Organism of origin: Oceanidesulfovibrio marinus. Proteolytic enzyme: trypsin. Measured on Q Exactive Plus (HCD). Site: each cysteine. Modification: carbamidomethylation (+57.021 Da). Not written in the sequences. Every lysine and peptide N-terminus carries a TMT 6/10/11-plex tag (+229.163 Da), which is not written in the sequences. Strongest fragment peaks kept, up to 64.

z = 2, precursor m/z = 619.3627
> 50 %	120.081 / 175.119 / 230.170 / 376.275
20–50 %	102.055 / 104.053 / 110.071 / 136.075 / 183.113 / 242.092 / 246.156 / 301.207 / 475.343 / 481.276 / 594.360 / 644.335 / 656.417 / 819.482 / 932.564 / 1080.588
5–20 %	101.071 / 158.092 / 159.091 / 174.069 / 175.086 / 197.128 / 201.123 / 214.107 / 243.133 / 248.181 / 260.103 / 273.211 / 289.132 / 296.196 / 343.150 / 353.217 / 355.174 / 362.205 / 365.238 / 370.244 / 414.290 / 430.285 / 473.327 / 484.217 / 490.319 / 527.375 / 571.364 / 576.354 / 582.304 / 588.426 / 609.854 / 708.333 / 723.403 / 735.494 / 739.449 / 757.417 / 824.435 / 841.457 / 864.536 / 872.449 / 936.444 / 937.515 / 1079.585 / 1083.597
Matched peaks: 175.12 is y1 +R | 582.30 is y4 +YLM | 824.44 is y6 +LE | 937.52 is y7 +L | 301.21 is b1 +A | 414.29 is b2 +L | 527.38 is b3 +L | 656.42 is b4 +E | 819.48 is b5 +Y | 932.56 is b6 +L | 158.09 is y1-NH3 | 289.13 is y2-NH3 | 273.21 is a1 | 102.06 is imm(E) | 104.05 is imm(M) | 136.08 is imm(Y) | 230.17 is cleaved tag
Suggested sequence: ALLEYLMR
Est. probability: 99%
Could also be: none
Modified residues: only the fixed ones
Formula: C54[13C]4H97N12[15N]O14S
Calculated mass: 1236.7103 Da
Matched intensity: 38%
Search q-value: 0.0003
Species: Oceanidesulfovibrio marinus